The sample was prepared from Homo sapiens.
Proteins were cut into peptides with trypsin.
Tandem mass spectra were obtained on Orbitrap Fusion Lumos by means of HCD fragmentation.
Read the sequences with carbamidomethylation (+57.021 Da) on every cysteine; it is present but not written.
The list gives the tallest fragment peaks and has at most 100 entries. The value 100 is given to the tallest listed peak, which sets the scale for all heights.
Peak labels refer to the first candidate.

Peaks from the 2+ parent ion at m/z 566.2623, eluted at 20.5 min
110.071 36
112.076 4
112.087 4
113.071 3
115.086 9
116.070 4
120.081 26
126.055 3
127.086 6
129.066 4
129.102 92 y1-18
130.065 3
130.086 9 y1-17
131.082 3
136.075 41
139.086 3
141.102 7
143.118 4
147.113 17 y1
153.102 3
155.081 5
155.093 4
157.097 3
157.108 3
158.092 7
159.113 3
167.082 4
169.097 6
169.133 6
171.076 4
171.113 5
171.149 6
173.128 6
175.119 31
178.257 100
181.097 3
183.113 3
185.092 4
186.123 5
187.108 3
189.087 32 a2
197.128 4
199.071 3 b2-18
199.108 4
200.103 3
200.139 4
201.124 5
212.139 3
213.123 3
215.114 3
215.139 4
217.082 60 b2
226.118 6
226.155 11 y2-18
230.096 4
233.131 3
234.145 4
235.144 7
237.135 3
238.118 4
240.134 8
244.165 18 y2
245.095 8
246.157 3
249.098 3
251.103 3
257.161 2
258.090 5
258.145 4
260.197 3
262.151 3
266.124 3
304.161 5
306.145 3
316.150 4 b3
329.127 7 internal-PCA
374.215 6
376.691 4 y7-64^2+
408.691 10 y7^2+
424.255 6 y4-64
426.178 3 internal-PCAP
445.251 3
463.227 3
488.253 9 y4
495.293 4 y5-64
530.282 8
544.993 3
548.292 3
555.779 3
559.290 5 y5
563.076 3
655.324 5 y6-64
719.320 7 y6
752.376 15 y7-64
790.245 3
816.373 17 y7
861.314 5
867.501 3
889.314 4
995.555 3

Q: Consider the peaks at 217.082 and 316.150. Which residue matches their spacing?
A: The spacing of 99.068 matches valine (V), whose residue mass is 99.068.

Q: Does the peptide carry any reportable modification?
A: Yes, it carries oxidation on M8.

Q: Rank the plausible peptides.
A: SEVPCAPM[+15.9949]PK
Estimated confidence: confident, 99%

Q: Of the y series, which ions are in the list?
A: y1, y2, y4, y5, y6 and y7.

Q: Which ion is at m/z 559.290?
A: At m/z 559.290: y5, corresponding to the last 5 residues (APMPK), charge 1+.

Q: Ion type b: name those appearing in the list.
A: b2 and b3.

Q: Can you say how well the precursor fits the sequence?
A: Calculation gives m/z 566.2623, hence an error of 0.0 ppm.